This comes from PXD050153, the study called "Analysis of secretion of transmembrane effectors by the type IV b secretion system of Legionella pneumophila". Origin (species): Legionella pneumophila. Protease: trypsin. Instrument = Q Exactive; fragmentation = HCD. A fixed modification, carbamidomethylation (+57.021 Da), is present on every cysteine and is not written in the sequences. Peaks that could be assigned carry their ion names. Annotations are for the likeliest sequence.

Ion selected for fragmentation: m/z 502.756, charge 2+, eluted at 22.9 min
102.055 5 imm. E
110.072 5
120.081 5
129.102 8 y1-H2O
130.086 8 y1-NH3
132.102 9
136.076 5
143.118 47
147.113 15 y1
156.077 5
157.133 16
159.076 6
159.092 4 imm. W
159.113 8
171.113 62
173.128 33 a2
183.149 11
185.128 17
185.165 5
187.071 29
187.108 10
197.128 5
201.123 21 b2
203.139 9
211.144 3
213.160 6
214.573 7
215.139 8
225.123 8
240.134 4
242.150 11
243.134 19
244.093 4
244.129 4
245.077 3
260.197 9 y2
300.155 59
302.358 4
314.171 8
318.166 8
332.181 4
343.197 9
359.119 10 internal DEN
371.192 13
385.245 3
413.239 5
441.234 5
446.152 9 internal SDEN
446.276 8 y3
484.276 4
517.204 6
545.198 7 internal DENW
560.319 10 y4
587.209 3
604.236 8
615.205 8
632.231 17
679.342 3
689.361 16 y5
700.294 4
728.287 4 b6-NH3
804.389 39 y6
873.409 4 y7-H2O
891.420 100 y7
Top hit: ISDENWIK
Probability correct: 99%
Modifications: none | Matched intensity: 38% | Bonds covered: 7 of 7 | Measured neutral mass: 1003.497 Da | Order not fixed by the main ion series: none